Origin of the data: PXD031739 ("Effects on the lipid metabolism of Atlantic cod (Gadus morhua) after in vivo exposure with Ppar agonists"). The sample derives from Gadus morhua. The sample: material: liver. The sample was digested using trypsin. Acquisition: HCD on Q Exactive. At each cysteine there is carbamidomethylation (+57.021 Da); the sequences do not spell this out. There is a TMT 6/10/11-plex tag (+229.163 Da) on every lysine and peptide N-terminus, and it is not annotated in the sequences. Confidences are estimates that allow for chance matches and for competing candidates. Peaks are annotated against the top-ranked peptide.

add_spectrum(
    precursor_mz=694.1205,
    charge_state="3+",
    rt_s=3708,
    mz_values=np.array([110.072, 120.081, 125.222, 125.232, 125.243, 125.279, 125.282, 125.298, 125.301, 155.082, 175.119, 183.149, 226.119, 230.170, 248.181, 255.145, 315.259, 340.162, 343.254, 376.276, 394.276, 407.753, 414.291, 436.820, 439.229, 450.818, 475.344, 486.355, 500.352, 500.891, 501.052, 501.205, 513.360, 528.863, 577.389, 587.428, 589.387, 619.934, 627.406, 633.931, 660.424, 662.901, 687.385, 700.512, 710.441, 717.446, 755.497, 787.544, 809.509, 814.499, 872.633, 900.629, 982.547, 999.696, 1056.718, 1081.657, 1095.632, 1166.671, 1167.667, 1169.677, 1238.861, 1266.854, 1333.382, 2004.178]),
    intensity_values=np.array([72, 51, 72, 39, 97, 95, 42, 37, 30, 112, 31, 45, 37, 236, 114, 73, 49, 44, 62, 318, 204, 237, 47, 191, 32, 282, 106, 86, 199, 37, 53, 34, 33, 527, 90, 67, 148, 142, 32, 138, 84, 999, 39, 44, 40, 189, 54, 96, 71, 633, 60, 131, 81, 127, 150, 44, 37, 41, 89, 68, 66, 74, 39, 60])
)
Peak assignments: 376.276 y(1); 475.344 y(2); 589.387 y(3); 660.424 y(4); 717.446 y(5); 814.499 y(6); 407.753 y(6) 2+; 1081.657 y(9); 587.428 b(1); 700.512 b(2); 787.544 b(3); 394.276 b(3) 2+; 900.629 b(4); 450.818 b(4) 2+; 999.696 b(5); 500.352 b(5) 2+; 1056.718 b(6); 528.863 b(6) 2+; 577.389 b(7) 2+; 1266.854 b(8); 633.931 b(8) 2+; 872.633 a(4); 1238.861 a(8); 155.082 int. GP; 226.119 int. PGA; 340.162 int. PGAN; 439.229 int. PGANV; 230.170 intact tag
Interpretation: KLSLVGPLPGANVK (0.99)
Modified residues: only the fixed ones
Share of listed intensity explained: 58%
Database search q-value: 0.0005
From protein: Probable serine carboxypeptidase CPVL (CPVL, A0A8C5CCX5)
Measured neutral mass: 2079.340 Da